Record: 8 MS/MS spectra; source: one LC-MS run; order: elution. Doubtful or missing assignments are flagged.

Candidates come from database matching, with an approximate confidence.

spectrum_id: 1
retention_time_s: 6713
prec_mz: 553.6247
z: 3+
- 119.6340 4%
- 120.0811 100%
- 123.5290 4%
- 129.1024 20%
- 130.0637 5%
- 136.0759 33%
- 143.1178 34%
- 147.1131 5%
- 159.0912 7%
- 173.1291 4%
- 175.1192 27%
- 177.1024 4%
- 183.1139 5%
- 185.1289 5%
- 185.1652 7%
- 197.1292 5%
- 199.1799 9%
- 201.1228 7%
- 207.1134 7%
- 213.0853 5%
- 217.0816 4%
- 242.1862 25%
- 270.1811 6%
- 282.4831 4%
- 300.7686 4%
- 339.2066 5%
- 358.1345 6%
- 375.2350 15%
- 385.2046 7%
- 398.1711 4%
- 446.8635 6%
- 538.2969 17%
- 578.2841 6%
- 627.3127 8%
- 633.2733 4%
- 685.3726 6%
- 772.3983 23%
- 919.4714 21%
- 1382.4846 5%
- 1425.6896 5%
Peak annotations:
175.1192 y1 +R
375.2350 y3 +LS
538.2969 y4 +Y
685.3726 y5 +F
772.3983 y6 +S
919.4714 y7 +F
270.1811 b2 +(+57.02)-LV
385.2046 b3 +D
627.3127 b5 +QN
143.1178 a1
242.1862 a2
173.1291 LS-28 internal
183.1139 LS-18 internal
201.1228 LS internal
358.1345 DQN internal
398.1711 SFY internal
120.0811 imm. F
136.0759 imm. Y
Proposed peptide: (+57.02)-LVDQNIFSFYLSR - 0.70
Observed mass: 1657.852 Da

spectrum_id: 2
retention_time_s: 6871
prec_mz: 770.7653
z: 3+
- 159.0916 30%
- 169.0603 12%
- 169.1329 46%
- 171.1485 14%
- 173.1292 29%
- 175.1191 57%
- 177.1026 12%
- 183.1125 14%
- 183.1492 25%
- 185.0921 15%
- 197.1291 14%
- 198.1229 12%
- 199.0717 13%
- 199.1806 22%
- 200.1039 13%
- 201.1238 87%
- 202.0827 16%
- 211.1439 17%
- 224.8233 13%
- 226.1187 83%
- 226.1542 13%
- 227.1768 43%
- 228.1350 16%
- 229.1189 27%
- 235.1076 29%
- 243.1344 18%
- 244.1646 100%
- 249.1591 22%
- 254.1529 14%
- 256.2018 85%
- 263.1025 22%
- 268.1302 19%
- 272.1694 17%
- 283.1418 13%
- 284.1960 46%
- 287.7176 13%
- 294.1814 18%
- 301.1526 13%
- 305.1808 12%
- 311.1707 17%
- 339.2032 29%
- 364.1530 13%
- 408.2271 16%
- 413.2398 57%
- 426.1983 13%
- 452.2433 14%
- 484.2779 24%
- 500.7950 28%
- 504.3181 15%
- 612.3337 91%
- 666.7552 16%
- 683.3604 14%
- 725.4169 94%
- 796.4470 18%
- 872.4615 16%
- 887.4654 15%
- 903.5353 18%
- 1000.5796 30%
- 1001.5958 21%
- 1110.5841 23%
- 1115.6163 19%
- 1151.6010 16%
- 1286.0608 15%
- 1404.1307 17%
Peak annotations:
244.1646 y2 +PK
504.3181 y4 +FL
903.5353 y8
1000.5796 y9 +P
500.7950 y9^2+
1115.6163 y10 +D
284.1960 b2 +(+57.02)-LL
413.2398 b3 +E
484.2779 b4 +A
612.3337 b5 +Q
725.4169 b6 +I
796.4470 b7 +A
226.1542 y2-18
256.2018 a2
202.0827 SGG internal
283.1418 VNS-18 internal
301.1526 VNS internal
311.1707 PVN internal
426.1983 DPVN internal
Proposed peptide: (+57.02)-LLEAQIASGGVVDPVNSVFLPK - 0.75
Observed mass: 2309.274 Da

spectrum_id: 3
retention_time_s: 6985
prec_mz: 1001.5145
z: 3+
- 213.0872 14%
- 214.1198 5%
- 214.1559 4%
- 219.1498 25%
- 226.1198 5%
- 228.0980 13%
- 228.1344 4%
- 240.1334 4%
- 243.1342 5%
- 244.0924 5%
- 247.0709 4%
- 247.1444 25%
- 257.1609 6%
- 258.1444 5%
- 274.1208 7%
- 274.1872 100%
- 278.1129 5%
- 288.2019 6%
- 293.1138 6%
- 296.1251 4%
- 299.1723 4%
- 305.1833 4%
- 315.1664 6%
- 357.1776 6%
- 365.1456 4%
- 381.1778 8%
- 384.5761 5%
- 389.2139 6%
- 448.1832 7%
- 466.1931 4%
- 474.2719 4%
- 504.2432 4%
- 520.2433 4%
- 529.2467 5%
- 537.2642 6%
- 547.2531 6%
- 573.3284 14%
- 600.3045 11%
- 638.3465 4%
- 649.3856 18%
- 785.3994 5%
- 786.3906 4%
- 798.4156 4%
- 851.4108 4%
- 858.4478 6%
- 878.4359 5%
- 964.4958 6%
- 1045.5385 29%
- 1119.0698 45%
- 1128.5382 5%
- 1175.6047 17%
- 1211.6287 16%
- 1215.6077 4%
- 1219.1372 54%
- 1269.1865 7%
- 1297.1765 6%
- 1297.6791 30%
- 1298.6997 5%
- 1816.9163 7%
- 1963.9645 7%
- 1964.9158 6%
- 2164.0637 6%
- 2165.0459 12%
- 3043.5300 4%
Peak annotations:
274.1872 y2 +VR
389.2139 y3 +D
504.2432 y4 +D
649.3856 y11^2+
858.4478 y15^2+
1045.5385 y19^2+
1119.0698 y20^2+ +F
1175.6047 y21^2+ +L
1219.1372 y22^2+ +S
1297.1765 y24^2+ +GV
466.1931 b5
257.1609 y2-17
228.0980 b3-18
448.1832 b5-18
547.2531 b6-18
278.1129 GYG internal
365.1456 SGYG internal
1297.6791 y24^2+ iso1
Proposed peptide: TSGYGVSLFSSSISSEDILAVLQRDDVR as its M+1 isotope - 0.90
Modified residues: none
Elemental formula: C129H209N35O47
Source protein: Collagen alpha-1(XVII) chain (COL17A1, Q9UMD9)
Location: 1070-1097
Observed mass: 3001.522 Da (M+1 peak)
Stretches of unproven order: T1-Y4, S10-I13, S14-D17, I18-R24, V27-R28

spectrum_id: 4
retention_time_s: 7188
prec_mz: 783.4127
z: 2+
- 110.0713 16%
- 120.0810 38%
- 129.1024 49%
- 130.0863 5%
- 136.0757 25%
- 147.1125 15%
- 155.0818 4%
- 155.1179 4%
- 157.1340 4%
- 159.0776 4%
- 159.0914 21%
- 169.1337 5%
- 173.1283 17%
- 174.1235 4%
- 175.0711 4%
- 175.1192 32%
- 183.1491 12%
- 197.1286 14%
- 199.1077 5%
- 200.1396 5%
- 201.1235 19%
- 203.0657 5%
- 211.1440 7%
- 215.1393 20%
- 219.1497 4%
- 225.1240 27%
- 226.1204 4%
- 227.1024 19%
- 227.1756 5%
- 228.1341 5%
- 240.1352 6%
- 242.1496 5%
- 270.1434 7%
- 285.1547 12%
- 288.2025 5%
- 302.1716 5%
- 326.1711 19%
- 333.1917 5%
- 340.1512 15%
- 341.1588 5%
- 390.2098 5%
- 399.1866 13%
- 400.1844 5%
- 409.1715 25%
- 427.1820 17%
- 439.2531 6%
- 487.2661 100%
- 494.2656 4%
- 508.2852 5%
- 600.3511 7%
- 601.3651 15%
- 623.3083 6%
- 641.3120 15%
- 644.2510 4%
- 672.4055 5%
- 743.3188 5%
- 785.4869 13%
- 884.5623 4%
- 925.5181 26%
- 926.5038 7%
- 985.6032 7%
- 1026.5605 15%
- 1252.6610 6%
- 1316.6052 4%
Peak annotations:
147.1125 y1 +K
333.1917 y2 +W
390.2098 y3 +G
487.2661 y4 +P
600.3511 y5 +L
925.5181 y8 +PEV
1026.5605 y9 +T
340.1512 b3 +ELD(-18.01)
427.1820 b4 +S
641.3120 b6 +IT
129.1024 y1-18
130.0863 y1-17
225.1240 b2-18
409.1715 b4-18
623.3083 b6-18
215.1393 a2
399.1866 a4
155.0818 PG internal
173.1283 SI-28 internal
183.1491 LP-28 internal
199.1077 TP internal
201.1235 SI internal
211.1440 LP internal
227.1024 PE internal
302.1716 SIT internal
326.1711 PEV internal
341.1588 PGW internal
439.2531 PEVL internal
159.0914 imm. W
Proposed peptide: ELD(-18.01)SITPEVLPGWK - 0.40; alternatively E(-18.01)LDSITPEVLPGWK - 0.30; alternatively ELDS(-18.01)ITPEVLPGWK - 0.20
The doubt is over which residue is modified.
Source protein: MICOS complex subunit MIC60 (IMMT, Q16891)
Location: 372-385
Observed mass: 1564.811 Da

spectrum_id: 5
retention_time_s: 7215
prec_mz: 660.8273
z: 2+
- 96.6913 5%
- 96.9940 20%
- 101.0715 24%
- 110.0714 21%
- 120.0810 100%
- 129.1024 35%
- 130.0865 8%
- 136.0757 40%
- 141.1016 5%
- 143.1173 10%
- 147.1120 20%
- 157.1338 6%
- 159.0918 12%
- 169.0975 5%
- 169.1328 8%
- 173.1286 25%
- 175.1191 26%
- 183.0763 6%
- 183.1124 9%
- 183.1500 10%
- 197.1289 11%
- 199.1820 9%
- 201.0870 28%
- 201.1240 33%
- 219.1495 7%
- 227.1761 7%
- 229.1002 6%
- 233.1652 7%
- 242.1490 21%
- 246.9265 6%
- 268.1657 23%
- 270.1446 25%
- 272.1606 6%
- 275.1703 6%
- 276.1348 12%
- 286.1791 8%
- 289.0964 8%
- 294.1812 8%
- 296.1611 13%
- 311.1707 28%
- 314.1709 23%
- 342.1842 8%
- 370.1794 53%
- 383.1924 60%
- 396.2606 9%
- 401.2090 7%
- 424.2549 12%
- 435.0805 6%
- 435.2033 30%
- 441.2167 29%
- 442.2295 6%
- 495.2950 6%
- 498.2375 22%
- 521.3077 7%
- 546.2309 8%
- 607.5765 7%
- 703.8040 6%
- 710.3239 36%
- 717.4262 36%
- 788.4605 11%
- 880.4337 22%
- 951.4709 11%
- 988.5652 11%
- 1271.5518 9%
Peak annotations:
147.1120 y1 +K
275.1703 y2 +Q
435.2033 y3 +C(+57.02)
710.3239 y5 +FQ
880.4337 y7 +GL
951.4709 y8 +A
370.1794 b3 +C(+39.99)LL
441.2167 b4 +A
498.2375 b5 +G
129.1024 y1-18
130.0865 y1-17
546.2309 y4-17
229.1002 a2
342.1842 a3
242.1490 LAG internal
101.0715 imm. Q
120.0810 imm. F
Proposed peptide: C(+39.99)LLAGLFQC(+57.02)QK - 0.70
Observed mass: 1319.640 Da

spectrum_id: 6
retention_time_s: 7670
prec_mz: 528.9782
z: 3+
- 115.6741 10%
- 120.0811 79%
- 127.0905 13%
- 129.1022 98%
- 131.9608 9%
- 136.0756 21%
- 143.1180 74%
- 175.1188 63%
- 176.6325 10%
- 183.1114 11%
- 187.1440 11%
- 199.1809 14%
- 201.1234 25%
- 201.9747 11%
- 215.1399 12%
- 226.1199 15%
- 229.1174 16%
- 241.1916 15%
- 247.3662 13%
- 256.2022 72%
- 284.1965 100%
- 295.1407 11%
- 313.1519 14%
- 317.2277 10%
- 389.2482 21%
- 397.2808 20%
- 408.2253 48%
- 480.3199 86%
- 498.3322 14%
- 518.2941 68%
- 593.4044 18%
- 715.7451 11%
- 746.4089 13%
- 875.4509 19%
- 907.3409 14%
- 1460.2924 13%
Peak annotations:
175.1188 y1 +R
389.2482 y3 +TL
518.2941 y4 +E
746.4089 y6 +EV
875.4509 y7 +E
284.1965 b2 +(+57.02)-IL
397.2808 b3 +I
498.3322 b4 +T
480.3199 b4-18
593.4044 b5-18
143.1180 a1
256.2022 a2
187.1440 IT-28 internal
201.1234 VE-28 internal
215.1399 IT internal
229.1174 VE internal
Proposed peptide: (+57.02)-ILITIVEEVETLR - 0.70
Observed mass: 1583.913 Da

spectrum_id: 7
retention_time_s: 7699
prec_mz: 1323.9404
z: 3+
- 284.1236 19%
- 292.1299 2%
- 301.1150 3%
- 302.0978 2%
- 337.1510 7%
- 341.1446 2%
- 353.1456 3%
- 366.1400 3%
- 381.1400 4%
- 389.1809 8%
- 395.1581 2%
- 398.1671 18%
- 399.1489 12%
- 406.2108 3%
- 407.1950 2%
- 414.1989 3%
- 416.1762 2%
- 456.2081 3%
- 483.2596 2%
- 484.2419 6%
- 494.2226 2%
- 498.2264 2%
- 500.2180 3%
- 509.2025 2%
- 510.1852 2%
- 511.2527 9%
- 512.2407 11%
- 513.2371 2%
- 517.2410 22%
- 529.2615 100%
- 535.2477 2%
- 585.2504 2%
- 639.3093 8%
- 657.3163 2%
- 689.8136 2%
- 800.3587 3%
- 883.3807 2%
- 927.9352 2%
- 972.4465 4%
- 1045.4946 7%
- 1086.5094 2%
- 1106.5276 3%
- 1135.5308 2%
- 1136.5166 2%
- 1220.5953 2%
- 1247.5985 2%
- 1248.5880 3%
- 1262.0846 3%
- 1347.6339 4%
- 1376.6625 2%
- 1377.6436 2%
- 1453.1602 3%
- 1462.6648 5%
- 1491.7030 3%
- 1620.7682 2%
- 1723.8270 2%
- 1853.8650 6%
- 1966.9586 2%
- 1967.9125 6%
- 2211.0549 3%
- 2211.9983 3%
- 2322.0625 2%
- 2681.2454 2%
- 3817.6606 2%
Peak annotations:
529.2615 y5
657.3163 y6 +Q
1045.4946 y9 +PQY
456.2081 b4
585.2504 b5 +E
1086.5094 b9
689.8136 b11^2+ +EY
1491.7030 b12 +I
1620.7682 b13 +Q(+0.98)
927.9352 b15^2+ +SF
1967.9125 b16 +L
2211.9983 b18 +ED
1106.5276 b18^2+
1347.6339 b22^2+
1462.6648 b24^2+ +TE
414.1989 y4-18
511.2527 y5-18
512.2407 y5-17
639.3093 y6-18
284.1236 b5-18^2+
535.2477 b9-17^2+
292.1299 QY internal
301.1150 GEN internal
389.1809 PQY internal
398.1671 PGEN internal
498.2264 PDER internal
517.2410 PQYQ internal
Proposed peptide: KDPDERPTFEYIQ(+0.98)SFLEDYFTATEPQYQPGENL as its M+1 isotope - 0.90
Modified residues: deamidation on Q13
Elemental formula: C180H254N40O62
Source protein: Tyrosine-protein kinase Yes (YES1, P07947)
Location: 511-543
Observed mass: 3968.799 Da (M+1 peak)
Stretches of unproven order: K1-D4, R6-F9, E10-Y11, S14-F15, E17-D18, Y19-A22, T23-E24, P25-Y27, P29-L33

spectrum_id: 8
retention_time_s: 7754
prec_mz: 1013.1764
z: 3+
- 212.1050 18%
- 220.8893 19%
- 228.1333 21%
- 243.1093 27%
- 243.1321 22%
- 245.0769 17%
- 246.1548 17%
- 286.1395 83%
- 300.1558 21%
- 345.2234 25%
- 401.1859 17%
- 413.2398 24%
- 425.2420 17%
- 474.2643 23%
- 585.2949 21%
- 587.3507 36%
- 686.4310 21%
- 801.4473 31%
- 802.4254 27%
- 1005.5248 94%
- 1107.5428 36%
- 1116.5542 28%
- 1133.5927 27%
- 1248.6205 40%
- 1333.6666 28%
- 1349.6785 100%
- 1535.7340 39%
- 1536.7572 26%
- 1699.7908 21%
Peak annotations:
246.1548 y2 +AR
345.2234 y3 +V
474.2643 y4 +E
587.3507 y5 +I
686.4310 y6 +V
801.4473 y7 +D
1005.5248 y9 +GF
1133.5927 y10 +Q
1248.6205 y11 +D
1349.6785 y12 +T
1535.7340 y13 +W
286.1395 b3 +VEG
1116.5542 y10-17
228.1333 NI internal
243.1093 AGN internal
243.1321 IE internal
300.1558 EGI internal
413.2398 IEVA internal
Proposed peptide: VEGIAVDWIAGNIYWTDQGFDVIEVAR as its M+1 isotope - 0.85
Modified residues: none
Elemental formula: C140H206N34O42
Source protein: Prolow-density lipoprotein receptor-related protein 1 (LRP1, Q07954)
Location: 1967-1993
Observed mass: 3036.507 Da (M+1 peak)
Stretches of unproven order: V1-G3, I4-Y14, G19-F20, A26-R27

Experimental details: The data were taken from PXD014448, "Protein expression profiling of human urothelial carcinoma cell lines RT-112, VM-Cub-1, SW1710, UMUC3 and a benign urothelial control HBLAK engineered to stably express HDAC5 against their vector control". The sample was sourced from Homo sapiens. The sample: strain: HBLAK; material: cultured cells; genotype: empty vector control; health: benign urothelial; medium: CnT-Prime epithelial culture medium. The sample was digested using trypsin. The mass spectrometer used was Q Exactive, with HCD as the fragmentation method.